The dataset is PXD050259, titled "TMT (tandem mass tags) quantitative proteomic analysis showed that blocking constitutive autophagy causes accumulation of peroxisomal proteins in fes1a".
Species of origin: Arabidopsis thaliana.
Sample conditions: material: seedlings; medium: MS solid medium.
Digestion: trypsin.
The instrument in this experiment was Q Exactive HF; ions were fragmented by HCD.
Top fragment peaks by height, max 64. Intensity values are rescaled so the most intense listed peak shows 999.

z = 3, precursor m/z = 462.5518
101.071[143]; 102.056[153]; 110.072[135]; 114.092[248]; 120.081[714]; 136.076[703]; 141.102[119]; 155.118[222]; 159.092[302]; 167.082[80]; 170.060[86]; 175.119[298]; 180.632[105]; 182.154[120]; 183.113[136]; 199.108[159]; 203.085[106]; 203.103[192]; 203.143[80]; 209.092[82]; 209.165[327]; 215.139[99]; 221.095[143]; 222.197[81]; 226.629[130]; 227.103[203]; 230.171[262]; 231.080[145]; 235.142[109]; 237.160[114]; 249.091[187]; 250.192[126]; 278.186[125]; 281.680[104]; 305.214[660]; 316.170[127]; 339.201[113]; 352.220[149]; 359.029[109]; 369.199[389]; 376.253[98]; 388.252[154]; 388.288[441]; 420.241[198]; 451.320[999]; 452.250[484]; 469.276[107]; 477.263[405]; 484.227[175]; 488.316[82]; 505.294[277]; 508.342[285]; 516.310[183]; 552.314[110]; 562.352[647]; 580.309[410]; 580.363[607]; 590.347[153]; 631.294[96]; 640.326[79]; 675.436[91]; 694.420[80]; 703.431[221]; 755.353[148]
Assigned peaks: {"imm. H": 110.072, "imm. F": 120.081, "imm. Y": 136.076, "y1+": 175.119, "intact tag": 305.214, "y3+": 369.199, "b1+": 420.241, "b2+": 477.263, "y4+": 484.227, "y5+": 631.294, "b3+": 640.326, "b4+": 755.353}
Putative IDs:
- (tmtpro)-DGYDFDGHR, probability 99%
Mods: a TMTpro tag on the N-terminus
Formula: C54[13C]7H85N15[15N]2O20
Cleavages seen: 7 of 8